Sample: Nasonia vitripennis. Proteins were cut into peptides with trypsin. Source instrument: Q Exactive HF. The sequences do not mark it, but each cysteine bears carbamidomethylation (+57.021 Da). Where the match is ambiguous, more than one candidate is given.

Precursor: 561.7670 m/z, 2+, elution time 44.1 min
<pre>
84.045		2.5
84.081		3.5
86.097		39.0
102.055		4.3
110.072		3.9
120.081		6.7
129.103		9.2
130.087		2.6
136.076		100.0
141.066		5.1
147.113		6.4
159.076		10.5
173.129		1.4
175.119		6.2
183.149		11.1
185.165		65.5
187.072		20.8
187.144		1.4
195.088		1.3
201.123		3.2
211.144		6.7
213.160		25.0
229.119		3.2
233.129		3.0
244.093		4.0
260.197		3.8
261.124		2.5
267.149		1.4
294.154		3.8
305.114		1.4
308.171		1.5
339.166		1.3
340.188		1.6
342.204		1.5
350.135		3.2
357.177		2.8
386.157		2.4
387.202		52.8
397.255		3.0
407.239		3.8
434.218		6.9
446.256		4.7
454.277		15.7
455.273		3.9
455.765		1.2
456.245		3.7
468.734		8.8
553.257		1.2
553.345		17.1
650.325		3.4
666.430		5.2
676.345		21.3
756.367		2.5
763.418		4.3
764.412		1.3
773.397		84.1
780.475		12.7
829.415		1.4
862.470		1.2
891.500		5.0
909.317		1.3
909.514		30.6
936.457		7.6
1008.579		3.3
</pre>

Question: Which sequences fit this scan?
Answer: GEYPLECVR (99%)

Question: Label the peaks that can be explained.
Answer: 136.08 (immonium Y), 773.40 (y6), 387.20 (y6²⁺), 86.10 (immonium L/I), 676.35 (y5), 187.07 (b2), 183.15 (internal PL-CO), 159.08 (a2), 468.73 (y7²⁺), 936.46 (y7), 434.22 (y3), 211.14 (internal PL), 175.12 (y1), 102.06 (immonium E), 350.14 (b3), 233.13 (internal YP-CO), 261.12 (internal YP), 84.05 (immonium E-H2O), 756.37 (y6-NH3), 340.19 (internal PLE), 553.26 (parent-NH3²⁺)
Probable co-eluting peptide: LVENIVGHLK (2+), giving 147.11 (y1), 213.16 (b2), 260.20 (y2), 342.20 (b3), 397.26 (y3), 454.28 (y4), 456.25 (b4), 553.35 (y5), 666.43 (y6), 780.48 (y7), 909.51 (y8), 1008.58 (y9)